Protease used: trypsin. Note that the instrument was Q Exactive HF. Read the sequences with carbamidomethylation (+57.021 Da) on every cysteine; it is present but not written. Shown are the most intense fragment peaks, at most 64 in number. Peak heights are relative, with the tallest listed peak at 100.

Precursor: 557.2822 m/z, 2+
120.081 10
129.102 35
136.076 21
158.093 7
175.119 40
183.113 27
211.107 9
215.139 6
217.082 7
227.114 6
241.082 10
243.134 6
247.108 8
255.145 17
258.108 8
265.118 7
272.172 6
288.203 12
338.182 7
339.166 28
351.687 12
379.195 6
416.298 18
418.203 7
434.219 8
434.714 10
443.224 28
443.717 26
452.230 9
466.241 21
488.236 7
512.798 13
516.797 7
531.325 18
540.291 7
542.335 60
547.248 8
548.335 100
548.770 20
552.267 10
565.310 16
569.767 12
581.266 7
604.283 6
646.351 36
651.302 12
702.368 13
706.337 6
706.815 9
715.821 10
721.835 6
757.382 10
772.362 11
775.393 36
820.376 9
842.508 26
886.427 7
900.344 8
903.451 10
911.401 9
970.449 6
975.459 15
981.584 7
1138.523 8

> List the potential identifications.
(-17.03)-QVQEDDKLR
Assignment confidence: 0.99

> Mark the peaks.
175.119 (y1) | 288.203 (y2) | 416.298 (y3) | 531.325 (y4) | 646.351 (y5) | 775.393 (y6) | 903.451 (y7) | 452.230 (y7++) | 211.107 (b2) | 339.166 (b3) | 158.093 (y1-NH3) | 757.382 (y6-H2O) | 379.195 (y6-H2O++) | 886.427 (y7-NH3) | 443.224 (y7-H2O++) | 443.717 (y7-NH3++) | 183.113 (a2) | 548.770 (p-NH3++)

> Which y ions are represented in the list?
y1, y2, y3, y4, y5, y6 and y7.